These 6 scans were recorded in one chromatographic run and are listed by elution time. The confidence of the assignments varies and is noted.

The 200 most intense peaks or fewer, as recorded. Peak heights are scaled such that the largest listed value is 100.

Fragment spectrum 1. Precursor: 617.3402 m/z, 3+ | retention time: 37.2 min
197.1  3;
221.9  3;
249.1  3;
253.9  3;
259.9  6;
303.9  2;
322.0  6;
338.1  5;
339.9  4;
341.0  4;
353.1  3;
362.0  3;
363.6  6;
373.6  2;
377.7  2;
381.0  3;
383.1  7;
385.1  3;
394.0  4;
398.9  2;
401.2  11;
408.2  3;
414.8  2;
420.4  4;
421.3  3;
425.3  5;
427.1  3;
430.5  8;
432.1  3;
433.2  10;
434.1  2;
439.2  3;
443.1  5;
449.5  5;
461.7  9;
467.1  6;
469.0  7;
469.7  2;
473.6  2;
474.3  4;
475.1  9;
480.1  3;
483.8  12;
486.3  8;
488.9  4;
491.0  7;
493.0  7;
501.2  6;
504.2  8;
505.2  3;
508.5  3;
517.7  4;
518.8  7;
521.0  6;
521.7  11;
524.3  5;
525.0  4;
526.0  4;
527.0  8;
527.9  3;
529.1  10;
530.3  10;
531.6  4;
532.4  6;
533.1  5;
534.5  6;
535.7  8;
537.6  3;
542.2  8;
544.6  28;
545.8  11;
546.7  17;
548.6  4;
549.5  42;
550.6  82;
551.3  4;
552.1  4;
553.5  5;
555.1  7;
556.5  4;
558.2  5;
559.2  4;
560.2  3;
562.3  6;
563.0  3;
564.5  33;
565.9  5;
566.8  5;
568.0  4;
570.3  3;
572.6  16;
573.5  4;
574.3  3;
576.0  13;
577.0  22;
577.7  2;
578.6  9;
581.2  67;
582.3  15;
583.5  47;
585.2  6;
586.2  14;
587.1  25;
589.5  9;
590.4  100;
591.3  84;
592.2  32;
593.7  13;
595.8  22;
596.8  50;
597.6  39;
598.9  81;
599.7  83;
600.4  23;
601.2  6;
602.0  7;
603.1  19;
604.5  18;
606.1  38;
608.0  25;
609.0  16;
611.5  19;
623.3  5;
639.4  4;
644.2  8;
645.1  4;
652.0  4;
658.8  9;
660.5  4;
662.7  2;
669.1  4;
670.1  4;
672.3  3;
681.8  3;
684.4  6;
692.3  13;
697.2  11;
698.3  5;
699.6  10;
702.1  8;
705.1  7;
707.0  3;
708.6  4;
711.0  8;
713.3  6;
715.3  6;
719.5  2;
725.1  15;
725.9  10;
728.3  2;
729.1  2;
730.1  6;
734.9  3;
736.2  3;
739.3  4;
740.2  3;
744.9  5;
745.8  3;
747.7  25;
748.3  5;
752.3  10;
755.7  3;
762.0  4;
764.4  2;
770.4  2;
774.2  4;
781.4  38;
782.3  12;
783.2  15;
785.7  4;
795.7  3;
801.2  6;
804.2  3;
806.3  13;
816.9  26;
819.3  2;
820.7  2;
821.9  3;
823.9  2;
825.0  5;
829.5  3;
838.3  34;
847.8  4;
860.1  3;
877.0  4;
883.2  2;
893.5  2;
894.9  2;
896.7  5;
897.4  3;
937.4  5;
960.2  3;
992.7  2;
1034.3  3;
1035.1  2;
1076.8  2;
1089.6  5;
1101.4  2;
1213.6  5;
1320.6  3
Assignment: AEHERELALRNELIR picked at isotope +1
Match confidence: 0.99
Ions assigned:
b3 338.1
y3 401.2
b7++ 433.2
b4 467.1
b12+++ or y8-H2O++ 483.8
y9++ 549.5
y13+++ 550.6
y14+++ 593.7
b5 623.3
y11++ 692.3
b12++ 725.1
y12-H2O++ 747.7
b6 752.3
b13++ 781.4
b14++ 838.3

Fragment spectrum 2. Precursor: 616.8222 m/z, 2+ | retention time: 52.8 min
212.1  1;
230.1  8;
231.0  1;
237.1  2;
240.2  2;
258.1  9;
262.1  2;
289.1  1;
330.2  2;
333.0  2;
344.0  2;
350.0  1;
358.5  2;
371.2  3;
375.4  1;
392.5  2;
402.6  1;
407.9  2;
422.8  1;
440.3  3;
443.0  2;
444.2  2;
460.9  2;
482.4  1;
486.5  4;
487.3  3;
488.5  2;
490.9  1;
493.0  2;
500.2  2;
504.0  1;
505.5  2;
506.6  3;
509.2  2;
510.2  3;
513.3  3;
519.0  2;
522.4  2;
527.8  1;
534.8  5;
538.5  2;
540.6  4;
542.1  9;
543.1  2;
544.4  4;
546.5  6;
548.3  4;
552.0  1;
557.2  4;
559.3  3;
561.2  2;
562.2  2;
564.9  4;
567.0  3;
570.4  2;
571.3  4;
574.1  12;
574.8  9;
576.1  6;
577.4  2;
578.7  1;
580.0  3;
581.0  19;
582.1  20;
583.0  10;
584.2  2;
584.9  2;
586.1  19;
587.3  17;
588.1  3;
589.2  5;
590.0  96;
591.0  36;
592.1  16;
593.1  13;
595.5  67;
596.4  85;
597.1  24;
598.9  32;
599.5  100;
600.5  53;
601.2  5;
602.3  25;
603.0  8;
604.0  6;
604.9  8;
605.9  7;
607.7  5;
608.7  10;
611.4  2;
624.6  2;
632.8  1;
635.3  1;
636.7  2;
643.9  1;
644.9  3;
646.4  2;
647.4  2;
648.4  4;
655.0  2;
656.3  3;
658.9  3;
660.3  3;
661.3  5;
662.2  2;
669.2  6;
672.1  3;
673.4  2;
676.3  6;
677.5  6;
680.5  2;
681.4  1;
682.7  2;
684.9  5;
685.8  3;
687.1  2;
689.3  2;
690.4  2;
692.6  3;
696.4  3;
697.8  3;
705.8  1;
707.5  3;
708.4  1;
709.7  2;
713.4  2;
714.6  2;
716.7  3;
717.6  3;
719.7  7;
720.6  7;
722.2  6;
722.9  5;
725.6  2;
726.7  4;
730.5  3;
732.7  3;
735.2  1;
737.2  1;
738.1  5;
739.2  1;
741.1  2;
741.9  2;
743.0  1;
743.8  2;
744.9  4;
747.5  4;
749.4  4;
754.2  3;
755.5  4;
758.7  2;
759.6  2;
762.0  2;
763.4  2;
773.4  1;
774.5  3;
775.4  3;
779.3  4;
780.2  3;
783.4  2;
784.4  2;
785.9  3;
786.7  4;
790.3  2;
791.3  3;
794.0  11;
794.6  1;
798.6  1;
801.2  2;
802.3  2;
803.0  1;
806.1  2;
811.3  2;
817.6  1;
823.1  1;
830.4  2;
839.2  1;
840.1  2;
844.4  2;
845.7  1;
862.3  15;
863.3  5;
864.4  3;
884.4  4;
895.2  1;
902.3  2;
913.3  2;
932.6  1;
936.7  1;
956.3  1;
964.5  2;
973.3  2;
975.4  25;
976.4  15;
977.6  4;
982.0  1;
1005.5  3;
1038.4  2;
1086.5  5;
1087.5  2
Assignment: (cam)-SLLDASEEAIK
Match confidence: 0.35
Ions assigned:
a2 230.1
b2 258.1
b3 371.2
b5 557.2
y5 589.2
precursor-NH3++ 608.7
y6 676.3
y8 862.3
y8 isotope 863.3
b9 973.3
y9 975.4
y9 isotope 976.4
b10 1086.5
b10 isotope 1087.5

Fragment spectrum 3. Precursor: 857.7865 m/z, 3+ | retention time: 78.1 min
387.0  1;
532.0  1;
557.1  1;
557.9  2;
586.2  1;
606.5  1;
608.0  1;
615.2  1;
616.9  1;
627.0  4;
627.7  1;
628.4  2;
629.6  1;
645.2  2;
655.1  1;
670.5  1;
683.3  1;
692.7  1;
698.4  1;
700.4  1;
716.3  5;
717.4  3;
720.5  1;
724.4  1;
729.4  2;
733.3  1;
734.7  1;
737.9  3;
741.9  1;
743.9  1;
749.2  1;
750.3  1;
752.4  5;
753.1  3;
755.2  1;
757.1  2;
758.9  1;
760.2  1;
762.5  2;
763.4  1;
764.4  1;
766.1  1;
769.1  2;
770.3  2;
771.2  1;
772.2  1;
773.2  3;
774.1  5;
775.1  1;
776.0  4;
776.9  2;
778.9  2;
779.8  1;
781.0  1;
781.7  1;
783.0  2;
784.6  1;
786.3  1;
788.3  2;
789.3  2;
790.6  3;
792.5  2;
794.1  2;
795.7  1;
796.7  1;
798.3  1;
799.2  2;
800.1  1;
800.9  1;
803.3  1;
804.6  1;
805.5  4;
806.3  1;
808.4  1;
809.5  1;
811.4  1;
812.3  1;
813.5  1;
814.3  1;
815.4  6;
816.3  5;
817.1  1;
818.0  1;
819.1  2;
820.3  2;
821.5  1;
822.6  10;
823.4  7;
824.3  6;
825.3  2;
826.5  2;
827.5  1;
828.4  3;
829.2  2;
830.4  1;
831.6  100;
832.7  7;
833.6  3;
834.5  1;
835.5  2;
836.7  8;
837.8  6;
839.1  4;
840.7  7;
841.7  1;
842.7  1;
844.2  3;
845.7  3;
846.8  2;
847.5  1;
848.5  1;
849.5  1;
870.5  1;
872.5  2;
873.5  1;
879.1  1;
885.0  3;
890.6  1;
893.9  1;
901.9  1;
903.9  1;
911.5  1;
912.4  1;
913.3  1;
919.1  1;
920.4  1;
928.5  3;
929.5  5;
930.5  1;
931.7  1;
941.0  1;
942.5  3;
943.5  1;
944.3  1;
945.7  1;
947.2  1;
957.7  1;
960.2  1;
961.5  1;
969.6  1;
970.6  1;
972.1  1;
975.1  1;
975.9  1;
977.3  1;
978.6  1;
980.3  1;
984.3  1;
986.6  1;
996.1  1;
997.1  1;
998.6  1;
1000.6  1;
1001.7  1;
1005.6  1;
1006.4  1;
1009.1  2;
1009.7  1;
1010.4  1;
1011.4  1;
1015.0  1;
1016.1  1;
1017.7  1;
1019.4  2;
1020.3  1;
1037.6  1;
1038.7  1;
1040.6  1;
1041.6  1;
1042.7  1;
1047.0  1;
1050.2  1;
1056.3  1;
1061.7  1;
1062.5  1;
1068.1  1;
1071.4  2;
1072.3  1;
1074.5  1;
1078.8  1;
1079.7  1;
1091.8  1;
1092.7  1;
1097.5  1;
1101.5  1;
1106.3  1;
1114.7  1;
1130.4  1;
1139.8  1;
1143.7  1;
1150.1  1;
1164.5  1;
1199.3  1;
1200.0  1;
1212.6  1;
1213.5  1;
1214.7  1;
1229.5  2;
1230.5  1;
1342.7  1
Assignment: (cam)-VFNHC(cam)LTGSGVIDWLVSNKLVR
Match confidence: 0.20
Other possibilities: VFNH(cam)C(cam)LTGSGVIDWLVSNKLVR - 0.15
The peaks do not settle the modification site.
Ions assigned (top candidate):
y9++ 557.9
y6 716.3
y6 isotope 717.4
y7 815.4
b14++ 822.6
b6 828.4
b6 isotope 829.2

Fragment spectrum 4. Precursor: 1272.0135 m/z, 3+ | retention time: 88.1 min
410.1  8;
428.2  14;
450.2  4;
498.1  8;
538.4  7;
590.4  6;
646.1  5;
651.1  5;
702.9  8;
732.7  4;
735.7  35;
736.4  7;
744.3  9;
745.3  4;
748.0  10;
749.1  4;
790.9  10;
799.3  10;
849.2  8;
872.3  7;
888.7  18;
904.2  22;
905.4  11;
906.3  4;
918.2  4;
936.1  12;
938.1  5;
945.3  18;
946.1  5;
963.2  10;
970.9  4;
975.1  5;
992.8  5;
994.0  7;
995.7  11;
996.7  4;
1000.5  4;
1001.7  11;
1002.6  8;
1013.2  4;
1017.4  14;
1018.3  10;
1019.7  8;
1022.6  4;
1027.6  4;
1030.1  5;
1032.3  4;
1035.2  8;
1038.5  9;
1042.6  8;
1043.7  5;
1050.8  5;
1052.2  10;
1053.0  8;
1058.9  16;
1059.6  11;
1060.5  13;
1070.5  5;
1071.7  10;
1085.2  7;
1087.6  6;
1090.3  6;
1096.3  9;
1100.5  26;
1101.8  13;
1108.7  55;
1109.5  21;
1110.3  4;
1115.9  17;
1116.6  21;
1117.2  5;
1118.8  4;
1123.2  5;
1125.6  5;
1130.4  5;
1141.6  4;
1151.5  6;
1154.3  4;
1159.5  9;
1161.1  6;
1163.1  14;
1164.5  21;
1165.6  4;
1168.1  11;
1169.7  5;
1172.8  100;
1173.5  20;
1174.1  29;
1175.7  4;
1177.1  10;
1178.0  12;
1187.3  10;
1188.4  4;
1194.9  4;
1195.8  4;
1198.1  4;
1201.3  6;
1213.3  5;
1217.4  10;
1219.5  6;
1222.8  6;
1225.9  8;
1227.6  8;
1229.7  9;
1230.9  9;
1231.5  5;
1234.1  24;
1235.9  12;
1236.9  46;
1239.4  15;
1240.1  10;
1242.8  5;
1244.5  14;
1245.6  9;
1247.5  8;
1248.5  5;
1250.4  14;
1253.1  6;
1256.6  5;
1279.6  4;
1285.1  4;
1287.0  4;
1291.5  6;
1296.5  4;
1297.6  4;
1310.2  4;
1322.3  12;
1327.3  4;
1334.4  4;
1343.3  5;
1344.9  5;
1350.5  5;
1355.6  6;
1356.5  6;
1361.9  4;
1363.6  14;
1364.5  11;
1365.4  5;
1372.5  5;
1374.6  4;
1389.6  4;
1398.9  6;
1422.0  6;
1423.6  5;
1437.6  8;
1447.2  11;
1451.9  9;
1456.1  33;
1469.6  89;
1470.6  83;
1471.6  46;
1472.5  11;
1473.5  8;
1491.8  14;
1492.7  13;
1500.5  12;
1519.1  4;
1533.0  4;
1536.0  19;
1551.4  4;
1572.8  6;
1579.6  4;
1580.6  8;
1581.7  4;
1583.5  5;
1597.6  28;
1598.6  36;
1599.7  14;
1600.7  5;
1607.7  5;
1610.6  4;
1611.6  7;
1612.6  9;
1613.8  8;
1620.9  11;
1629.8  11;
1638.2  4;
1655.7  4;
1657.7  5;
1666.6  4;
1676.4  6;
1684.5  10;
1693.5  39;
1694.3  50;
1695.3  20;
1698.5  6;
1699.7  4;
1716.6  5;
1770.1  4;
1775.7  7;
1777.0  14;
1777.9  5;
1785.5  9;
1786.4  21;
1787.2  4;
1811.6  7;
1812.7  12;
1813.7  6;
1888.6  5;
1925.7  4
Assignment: LLIHIPGQSQPSDLLYILDVQPQGGLLC(cam)STQPSPK picked at isotope +1
Match confidence: 0.80
Other possibilities: LLIHIPGQSQ(deam)PSDLLYILDVQPQGGLLC(cam)STQPSPK - 0.05
The 1 Da shift has two readings: isotope or deamidation.
Ions assigned (top candidate):
y4 428.2
b5 590.4
y14++ 735.7
y7 or b7 744.3
y15++ 799.3
b8 872.3
y8 904.2
b17++ 945.3
y18++ 963.2
b18++ 1001.7
y9 1017.4
y9 isotope 1018.3
y19++ 1019.7
b19++ 1058.9
b10 1087.6
b20++ 1108.7
y10 1130.4
b21++ 1172.8
y11 1187.3
y11 isotope 1188.4
y34+++ 1234.1
y12 1244.5
y12 isotope 1245.6
y25++ 1363.6
y13 1372.5
y14 1469.6
y14 isotope 1470.6
y15-NH3 1580.6
y15-NH3 isotope 1581.7
y15 1597.6
y30++ or b15 1612.6
b31++ 1693.5
b16 1775.7
b33++ 1785.5

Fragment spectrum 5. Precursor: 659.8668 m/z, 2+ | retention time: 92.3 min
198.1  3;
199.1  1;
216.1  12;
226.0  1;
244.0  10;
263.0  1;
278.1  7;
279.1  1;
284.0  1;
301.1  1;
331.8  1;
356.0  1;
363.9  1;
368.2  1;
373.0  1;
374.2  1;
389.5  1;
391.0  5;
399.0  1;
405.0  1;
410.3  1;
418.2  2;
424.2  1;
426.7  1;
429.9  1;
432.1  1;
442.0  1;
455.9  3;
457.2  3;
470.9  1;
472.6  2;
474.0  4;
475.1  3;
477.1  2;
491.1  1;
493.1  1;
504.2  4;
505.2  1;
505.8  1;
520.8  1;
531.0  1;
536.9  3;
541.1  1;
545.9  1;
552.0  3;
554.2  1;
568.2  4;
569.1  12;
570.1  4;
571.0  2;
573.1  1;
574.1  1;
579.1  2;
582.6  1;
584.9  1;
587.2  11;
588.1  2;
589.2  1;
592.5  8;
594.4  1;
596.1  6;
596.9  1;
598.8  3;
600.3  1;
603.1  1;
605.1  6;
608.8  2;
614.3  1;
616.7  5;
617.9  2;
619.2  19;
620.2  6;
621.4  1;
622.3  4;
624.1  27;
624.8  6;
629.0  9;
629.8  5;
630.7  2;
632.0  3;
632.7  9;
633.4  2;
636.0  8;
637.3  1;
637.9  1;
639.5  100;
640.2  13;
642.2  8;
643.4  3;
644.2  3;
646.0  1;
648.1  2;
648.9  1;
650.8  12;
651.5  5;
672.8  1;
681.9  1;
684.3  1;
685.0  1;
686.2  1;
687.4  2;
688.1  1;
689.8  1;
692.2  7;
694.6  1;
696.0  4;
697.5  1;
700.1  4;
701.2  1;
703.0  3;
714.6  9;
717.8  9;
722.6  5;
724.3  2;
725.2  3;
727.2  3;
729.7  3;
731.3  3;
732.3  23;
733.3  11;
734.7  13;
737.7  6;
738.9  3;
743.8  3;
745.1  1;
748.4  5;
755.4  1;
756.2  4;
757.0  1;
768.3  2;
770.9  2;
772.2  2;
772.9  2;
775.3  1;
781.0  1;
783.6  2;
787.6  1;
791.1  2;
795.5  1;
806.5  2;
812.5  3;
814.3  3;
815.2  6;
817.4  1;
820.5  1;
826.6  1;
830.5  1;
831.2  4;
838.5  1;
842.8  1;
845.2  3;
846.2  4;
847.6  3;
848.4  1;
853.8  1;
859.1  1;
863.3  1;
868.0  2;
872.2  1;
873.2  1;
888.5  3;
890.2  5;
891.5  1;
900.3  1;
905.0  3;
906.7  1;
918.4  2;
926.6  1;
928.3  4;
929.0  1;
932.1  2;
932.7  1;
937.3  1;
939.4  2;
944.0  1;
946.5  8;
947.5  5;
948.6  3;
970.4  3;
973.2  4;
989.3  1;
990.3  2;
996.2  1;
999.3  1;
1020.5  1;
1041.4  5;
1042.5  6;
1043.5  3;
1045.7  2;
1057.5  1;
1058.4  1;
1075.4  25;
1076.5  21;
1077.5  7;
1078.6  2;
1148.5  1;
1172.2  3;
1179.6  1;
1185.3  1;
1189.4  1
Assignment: (cam)-SVETLLDLIMK
Match confidence: 0.70
Ions assigned:
a2 216.1
b2 244.0
y2 278.1
y4 504.2
y4 isotope 505.2
b5-H2O 569.1
b5-H2O isotope 570.1
b5 587.2
b5 isotope 588.1
y5 619.2
y5 isotope 620.2
precursor-H2O++ 650.8
y6 732.3
y6 isotope 733.3
y8 946.5
y8 isotope 947.5
b9 1041.4
y9 1075.4
y9 isotope 1076.5

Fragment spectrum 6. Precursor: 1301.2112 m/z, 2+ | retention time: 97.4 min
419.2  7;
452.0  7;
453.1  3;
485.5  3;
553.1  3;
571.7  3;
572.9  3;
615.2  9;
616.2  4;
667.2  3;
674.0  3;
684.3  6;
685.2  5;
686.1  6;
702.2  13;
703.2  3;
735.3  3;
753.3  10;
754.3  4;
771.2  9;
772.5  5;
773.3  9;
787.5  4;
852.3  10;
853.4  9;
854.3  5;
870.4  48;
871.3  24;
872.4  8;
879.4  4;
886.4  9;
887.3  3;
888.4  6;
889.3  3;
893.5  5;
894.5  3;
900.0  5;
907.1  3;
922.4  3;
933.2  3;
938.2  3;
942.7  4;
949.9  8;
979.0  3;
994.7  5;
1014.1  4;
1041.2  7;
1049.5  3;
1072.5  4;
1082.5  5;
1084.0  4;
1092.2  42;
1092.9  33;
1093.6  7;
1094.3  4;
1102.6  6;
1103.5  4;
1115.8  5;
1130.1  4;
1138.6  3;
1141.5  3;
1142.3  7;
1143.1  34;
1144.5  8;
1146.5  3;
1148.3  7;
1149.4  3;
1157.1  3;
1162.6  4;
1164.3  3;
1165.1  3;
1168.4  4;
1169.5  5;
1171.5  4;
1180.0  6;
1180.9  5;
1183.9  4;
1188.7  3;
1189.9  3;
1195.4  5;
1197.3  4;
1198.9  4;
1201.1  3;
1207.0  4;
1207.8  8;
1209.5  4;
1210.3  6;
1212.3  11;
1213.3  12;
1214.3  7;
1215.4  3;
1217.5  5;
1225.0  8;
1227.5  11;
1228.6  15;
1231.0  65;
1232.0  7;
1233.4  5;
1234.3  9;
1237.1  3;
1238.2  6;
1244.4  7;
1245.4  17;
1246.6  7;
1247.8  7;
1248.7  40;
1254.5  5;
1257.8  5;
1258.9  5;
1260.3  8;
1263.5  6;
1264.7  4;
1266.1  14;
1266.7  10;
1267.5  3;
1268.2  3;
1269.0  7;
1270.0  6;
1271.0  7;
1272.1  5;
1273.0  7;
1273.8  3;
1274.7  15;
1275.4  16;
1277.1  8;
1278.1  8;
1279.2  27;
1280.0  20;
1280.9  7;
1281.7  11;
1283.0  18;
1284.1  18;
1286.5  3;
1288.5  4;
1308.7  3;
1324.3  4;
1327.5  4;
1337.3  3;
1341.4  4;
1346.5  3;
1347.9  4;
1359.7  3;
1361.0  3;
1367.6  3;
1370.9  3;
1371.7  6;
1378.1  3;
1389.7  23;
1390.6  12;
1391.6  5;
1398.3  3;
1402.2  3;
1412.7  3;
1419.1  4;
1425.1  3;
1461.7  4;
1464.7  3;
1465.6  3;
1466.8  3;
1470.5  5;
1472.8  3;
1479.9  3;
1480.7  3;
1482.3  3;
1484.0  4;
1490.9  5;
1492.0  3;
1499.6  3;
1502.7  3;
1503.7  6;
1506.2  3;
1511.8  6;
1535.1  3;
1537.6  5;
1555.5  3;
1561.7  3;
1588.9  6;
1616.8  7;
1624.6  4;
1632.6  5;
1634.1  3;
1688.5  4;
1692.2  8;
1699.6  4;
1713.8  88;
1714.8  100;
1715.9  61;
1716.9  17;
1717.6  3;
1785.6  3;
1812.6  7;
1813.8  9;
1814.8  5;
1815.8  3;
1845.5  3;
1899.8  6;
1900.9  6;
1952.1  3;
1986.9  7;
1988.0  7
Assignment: (cam)-LFTPVSSVPNITWSELSALELLK
Match confidence: 0.70
Ions assigned:
b3 419.2
b5 or y5 615.2
b6-H2O 684.3
b6 702.2
b6 isotope 703.2
b7-H2O 771.2
y7 773.3
b8-H2O 870.4
b8-H2O isotope 871.3
y8 886.4
y8 isotope 887.3
b8 888.4
b8 isotope 889.3
b10-NH3 1082.5
y20++ 1092.2
y10 1102.6
y10 isotope 1103.5
y21++ 1143.1
y12-H2O 1371.7
y12 1389.7
y12 isotope 1390.6
b13 1499.6
y13 1502.7
y14 1616.8
y15 1713.8
y15 isotope 1714.8

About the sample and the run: The peptides result from digestion with trypsin. The experiment used CID for fragmentation. Fragment m/z values are accurate only to about 0.5.